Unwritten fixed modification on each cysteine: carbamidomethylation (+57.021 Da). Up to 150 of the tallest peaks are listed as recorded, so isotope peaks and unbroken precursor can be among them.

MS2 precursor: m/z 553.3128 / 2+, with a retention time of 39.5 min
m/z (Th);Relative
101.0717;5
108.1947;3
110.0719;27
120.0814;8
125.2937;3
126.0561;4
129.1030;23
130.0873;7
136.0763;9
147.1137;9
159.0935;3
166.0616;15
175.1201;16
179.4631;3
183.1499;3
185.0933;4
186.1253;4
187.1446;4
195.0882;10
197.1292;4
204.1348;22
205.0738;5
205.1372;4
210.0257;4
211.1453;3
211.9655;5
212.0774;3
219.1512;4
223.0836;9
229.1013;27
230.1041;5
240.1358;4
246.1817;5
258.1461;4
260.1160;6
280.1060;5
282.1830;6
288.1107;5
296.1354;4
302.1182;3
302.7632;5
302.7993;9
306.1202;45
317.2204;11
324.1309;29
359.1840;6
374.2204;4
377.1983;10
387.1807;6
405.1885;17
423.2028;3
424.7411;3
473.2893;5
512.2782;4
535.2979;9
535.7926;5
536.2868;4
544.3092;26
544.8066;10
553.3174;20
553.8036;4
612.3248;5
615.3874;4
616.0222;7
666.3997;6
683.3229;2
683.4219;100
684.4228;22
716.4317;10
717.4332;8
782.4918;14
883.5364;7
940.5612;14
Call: (fo)-HGTVPIAINR
Probability: 90%
Modifications: formylation on the N-terminus; Chemical formula: C48H80N16O14; Theoretical neutral mass: 1104.6040 Da; Error: +6.4 ppm; Share of listed intensity explained: 56%; Bonds covered: 6 of 9; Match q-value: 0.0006; Precursor neutral mass: 1104.611 Da
Ions assigned:
175.12	y1 +R
473.29	y4 +AIN
683.42	y6 +PI
782.49	y7 +V
883.54	y8 +T
940.56	y9 +G
166.06	b1 +(fo)-H
223.08	b2 +G
324.13	b3 +T
423.20	b4 +V
666.40	y6-NH3
205.07	b2-H2O
306.12	b3-H2O
405.19	b4-H2O
195.09	a2
296.14	a3
544.31	prec-H2O++
183.15	int(PI-CO)
197.13	int(VP)
211.15	int(PI)
240.14	int(GTV-H2O)
258.15	int(GTV)
282.18	int(PIA)
110.07	imm(H)
544.81	prec-H2O++ isotope
684.42	y6 isotope

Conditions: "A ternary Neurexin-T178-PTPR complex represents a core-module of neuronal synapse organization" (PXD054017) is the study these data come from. The study's record names Mus musculus and Rattus norvegicus. Cleaved with trypsin. Frag. method: HCD.